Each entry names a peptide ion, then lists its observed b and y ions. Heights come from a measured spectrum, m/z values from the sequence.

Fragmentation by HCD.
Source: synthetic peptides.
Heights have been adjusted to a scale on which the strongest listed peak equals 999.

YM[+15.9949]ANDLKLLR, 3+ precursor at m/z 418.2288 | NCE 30
175.119 (240) = y1
201.147 (10) = y3^2+
265.195 (130) = y4^2+
288.203 (240) = y2
311.106 (190) = b2
321.737 (460) = y5^2+
379.250 (80) = y6^2+
382.143 (60) = b3
401.287 (999) = y3
436.272 (210) = y7^2+
471.790 (699) = y8^2+
496.186 (20) = b4
529.382 (529) = y4
545.308 (430) = y9^2+
611.213 (110) = b5
642.466 (160) = y5
757.493 (150) = y6
871.536 (140) = y7
942.573 (30) = y8

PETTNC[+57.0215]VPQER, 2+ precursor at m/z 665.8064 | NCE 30
175.119 (80) = y1
227.103 (390) = b2
304.162 (30) = y2
328.150 (190) = b3
429.198 (40) = b4
432.220 (40) = y3
529.273 (999) = y4
543.241 (80) = b5
628.341 (210) = y5
703.272 (50) = b6
788.372 (260) = y6
802.340 (70) = b7
902.415 (290) = y7
1003.463 (280) = y8
1104.510 (599) = y9
1233.553 (160) = y10

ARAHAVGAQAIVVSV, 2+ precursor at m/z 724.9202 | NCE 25
205.118 (80) = y2
304.187 (40) = y3
403.255 (30) = y4
431.736 (50) = b9^2+
467.254 (420) = b10^2+
507.279 (10) = b5
523.796 (679) = b11^2+
573.331 (999) = b12^2+
606.347 (30) = b6
622.865 (559) = b13^2+
666.381 (210) = b14^2+
734.406 (20) = b8
862.464 (20) = b9
933.501 (40) = b10
1046.585 (110) = b11
1145.654 (90) = b12
1244.722 (30) = b13

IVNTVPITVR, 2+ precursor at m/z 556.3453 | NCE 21
213.160 (250) = b2
327.203 (70) = b3
428.250 (120) = b4
450.269 (60) = y8^2+
499.803 (30) = y9^2+
527.319 (210) = b5
585.372 (999) = y5
684.440 (100) = y6
785.488 (80) = y7
899.531 (340) = y8
998.599 (10) = y9

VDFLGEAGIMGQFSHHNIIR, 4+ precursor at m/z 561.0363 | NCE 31
175.119 (110) = y1
215.103 (220) = b2
288.203 (50) = y2
326.698 (10) = y5^2+
362.171 (160) = b3
395.228 (50) = y6^2+
401.287 (30) = y3
438.744 (40) = y7^2+
447.228 (90) = y11^3+
475.255 (20) = b4
512.278 (130) = y8^2+
515.330 (110) = y4
532.277 (20) = b5
576.307 (60) = y9^2+
604.818 (759) = y10^2+
652.389 (190) = y5
661.319 (90) = b6
670.338 (999) = y11^2+
726.880 (160) = y12^2+
732.356 (20) = b7
755.391 (370) = y13^2+
789.448 (110) = y6
790.909 (320) = y14^2+
855.431 (50) = y15^2+
876.480 (140) = y7
883.941 (380) = y16^2+
902.462 (20) = b9
940.483 (90) = y17^2+
1023.548 (90) = y8
1151.607 (10) = y9
1208.628 (60) = y10
1339.669 (20) = y11

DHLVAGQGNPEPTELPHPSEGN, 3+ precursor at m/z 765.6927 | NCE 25
133.061 (30) = y1
190.082 (20) = y2
253.093 (70) = b2
361.185 (40) = b7^2+
366.177 (110) = b3
389.696 (40) = b8^2+
425.706 (10) = y8^2+
446.717 (220) = b9^2+
465.246 (190) = b4
495.244 (130) = b10^2+
503.210 (120) = y5
536.283 (150) = b5
559.765 (100) = b11^2+
589.278 (969) = y11^2+
593.304 (70) = b6
702.326 (440) = y13^2+
721.363 (160) = b7
723.336 (30) = b14^2+
737.321 (210) = y7
778.384 (150) = b8
779.878 (20) = b15^2+
850.405 (100) = y8
892.427 (939) = b9
979.448 (60) = y9
989.480 (20) = b10
1080.496 (50) = y10
1118.522 (290) = b11
1177.548 (999) = y11
1306.591 (20) = y12
1403.644 (40) = y13

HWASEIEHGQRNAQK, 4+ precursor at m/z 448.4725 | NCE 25
147.113 (362) = y1
313.502 (396) = y8^3+
324.146 (413) = b2
356.516 (103) = y9^3+
394.211 (327) = y10^3+
401.220 (344) = y7^2+
427.196 (86) = b7^2+
466.236 (86) = y12^3+
469.749 (999) = y8^2+
482.215 (138) = b4
482.560 (52) = b12^3+
489.915 (448) = y13^3+
506.240 (190) = b13^3+
524.236 (138) = b9^2+
534.271 (913) = y9^2+
548.926 (413) = b14^3+
551.941 (207) = y14^3+
590.813 (362) = y10^2+
611.257 (706) = b5
655.334 (172) = y11^2+
698.850 (568) = y12^2+
724.341 (258) = b6
734.369 (138) = y13^2+
801.433 (103) = y7
853.384 (69) = b7

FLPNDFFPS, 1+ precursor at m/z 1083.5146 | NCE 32
203.103 (999) = y2
261.160 (200) = b2
350.171 (519) = y3
587.282 (320) = b5
734.351 (400) = b6
823.362 (480) = y7
881.419 (280) = b7

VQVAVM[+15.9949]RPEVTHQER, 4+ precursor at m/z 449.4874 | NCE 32
175.119 (301) = y1
228.134 (602) = b2
285.143 (270) = y4^2+
304.162 (95) = y2
327.203 (159) = b3
335.667 (127) = y5^2+
432.220 (412) = y3
433.547 (48) = y10^3+
455.243 (48) = b12^3+
466.570 (111) = y11^3+
490.249 (301) = y12^3+
498.249 (79) = y8^2+
523.272 (63) = y13^3+
569.279 (349) = y4
576.299 (159) = y9^2+
649.817 (491) = y10^2+
670.327 (222) = y5
699.351 (619) = y11^2+
734.870 (999) = y12^2+
769.395 (63) = y6
784.404 (48) = y13^2+
995.490 (174) = y8

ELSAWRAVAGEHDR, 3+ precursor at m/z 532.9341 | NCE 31
175.119 (110) = y1
214.106 (40) = y3^2+
243.134 (40) = b2
290.146 (30) = y2
307.138 (40) = y5^2+
342.657 (70) = y6^2+
427.205 (90) = y3
505.760 (80) = y9^2+
556.247 (30) = y4
598.800 (240) = y10^2+
613.269 (170) = y5
634.318 (210) = y11^2+
677.834 (999) = y12^2+
684.306 (240) = y6
734.376 (70) = y13^2+
783.374 (20) = y7
854.411 (30) = y8

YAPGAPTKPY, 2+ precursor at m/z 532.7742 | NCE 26
235.108 (40) = b2
279.134 (40) = y2
415.724 (999) = y8^2+
451.243 (20) = y9^2+
460.219 (30) = b5
605.329 (80) = y5
676.366 (10) = y6
733.388 (30) = y7
830.441 (100) = y8

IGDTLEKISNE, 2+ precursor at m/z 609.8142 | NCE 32
148.060 (330) = y1
171.113 (749) = b2
262.103 (340) = y2
286.140 (699) = b3
349.135 (180) = y3
387.187 (629) = b4
462.219 (160) = y4
479.266 (230) = b9^2+
500.271 (250) = b5
590.314 (769) = y5
629.314 (210) = b6
719.357 (999) = y6
757.409 (969) = b7
832.441 (480) = y7
870.493 (310) = b8
957.525 (160) = b9
1048.516 (400) = y9
1105.537 (919) = y10

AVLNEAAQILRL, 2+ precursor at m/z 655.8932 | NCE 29
132.102 (10) = y1
171.113 (689) = b2
284.197 (210) = b3
288.203 (450) = y2
398.240 (90) = b4
401.287 (300) = y3
514.298 (40) = y9^2+
514.371 (300) = y4
527.282 (180) = b5
570.840 (180) = y10^2+
590.346 (50) = b11^2+
598.320 (60) = b6
620.375 (10) = y11^2+
642.430 (420) = y5
669.357 (40) = b7
713.467 (819) = y6
784.504 (999) = y7
797.415 (40) = b8
910.499 (50) = b9
913.547 (569) = y8
1023.583 (20) = b10
1027.589 (949) = y9
1140.674 (500) = y10